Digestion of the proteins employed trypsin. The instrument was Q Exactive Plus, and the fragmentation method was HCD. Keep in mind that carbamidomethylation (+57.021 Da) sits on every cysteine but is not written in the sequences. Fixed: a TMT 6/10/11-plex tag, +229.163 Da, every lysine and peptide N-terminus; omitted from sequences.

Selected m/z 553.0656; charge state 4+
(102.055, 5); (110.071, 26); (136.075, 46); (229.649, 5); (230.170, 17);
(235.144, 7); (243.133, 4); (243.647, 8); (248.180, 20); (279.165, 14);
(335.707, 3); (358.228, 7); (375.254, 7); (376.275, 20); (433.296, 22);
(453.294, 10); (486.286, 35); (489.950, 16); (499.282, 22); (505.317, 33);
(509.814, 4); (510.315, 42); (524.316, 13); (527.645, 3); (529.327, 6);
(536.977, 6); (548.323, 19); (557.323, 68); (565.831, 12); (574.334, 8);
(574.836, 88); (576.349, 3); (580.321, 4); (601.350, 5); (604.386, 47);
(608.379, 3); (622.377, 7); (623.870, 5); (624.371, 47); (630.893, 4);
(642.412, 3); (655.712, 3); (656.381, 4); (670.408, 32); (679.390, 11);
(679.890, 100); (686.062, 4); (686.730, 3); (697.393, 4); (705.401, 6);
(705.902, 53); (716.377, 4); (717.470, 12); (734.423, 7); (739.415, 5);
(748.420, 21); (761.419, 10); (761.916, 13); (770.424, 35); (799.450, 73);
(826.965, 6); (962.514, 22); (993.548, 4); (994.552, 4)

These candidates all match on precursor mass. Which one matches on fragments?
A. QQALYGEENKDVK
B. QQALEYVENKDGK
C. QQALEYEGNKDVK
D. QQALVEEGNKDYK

Answer: B

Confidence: 99%
Identified fragments: [(102.055, "imm(E)"), (136.075, "imm(Y)"), (230.170, "whole tag"), (243.133, "int LE"), (358.228, "b(1)"), (376.275, "y(1)"), (433.296, "y(2)"), (453.294, "y(4)++"), (486.286, "b(2)"), (510.315, "y(5)++"), (529.327, "a(3)"), (548.323, "y(3)"), (557.323, "b(3)"), (565.831, "y(6)-H2O++"), (574.836, "y(6)++"), (601.350, "int ENK"), (624.371, "y(7)++"), (642.412, "a(4)"), (670.408, "b(4)"), (697.393, "y(8)-NH3++"), (705.902, "y(8)++"), (716.377, "int ENKD"), (761.419, "y(9)-H2O++"), (761.916, "y(9)-NH3++"), (770.424, "y(9)++"), (799.450, "b(5)"), (826.965, "y(10)++"), (962.514, "b(6)")]